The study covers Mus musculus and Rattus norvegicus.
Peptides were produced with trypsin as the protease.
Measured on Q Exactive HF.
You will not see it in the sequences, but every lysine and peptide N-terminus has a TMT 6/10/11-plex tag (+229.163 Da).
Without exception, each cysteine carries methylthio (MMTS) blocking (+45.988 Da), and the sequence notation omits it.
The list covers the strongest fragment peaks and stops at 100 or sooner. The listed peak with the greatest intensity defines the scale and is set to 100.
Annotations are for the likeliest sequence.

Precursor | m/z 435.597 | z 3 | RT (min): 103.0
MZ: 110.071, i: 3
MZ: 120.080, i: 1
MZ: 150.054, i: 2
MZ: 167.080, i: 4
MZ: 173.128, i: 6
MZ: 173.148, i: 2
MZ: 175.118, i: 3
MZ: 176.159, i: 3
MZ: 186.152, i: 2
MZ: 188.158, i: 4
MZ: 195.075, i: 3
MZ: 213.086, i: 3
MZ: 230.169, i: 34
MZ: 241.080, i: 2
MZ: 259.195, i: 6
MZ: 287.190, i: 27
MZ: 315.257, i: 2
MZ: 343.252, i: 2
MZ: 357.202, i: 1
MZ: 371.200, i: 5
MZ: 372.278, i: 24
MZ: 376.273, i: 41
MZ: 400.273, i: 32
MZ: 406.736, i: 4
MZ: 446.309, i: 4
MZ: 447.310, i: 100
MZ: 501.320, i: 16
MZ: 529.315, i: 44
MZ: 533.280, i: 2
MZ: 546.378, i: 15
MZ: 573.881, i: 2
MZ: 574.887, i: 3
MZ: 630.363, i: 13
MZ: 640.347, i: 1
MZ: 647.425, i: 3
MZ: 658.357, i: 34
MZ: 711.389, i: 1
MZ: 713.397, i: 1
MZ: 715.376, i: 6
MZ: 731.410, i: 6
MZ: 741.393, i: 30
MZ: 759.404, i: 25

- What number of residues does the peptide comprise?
  8 amino acid residues.

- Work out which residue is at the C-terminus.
  That is lysine (K).

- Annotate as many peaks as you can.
  376.273 is y1 +K | 447.310 is y2 +A | 546.378 is y3 +V | 647.425 is y4 +T | 287.190 is b1 +G | 400.273 is b2 +L | 529.315 is b3 +E | 658.357 is b4 +E | 759.404 is b5 +T | 640.347 is b4-H2O | 741.393 is b5-H2O | 259.195 is a1 | 372.278 is a2 | 501.320 is a3 | 630.363 is a4 | 731.410 is a5 | 230.169 is cleaved tag

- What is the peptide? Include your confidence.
  - GLEETVAK | 99%

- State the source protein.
  Kinesin-1 heavy chain (Kif5b, Q61768, Mus musculus), residues 784 to 791; it is shared, with other genes numbering 1.

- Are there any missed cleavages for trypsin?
  None.

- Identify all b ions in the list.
  b1, b2, b3, b4 and b5.

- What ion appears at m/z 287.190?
  The signal at m/z 287.190 is annotated b1: the first residue (G), charge 1+.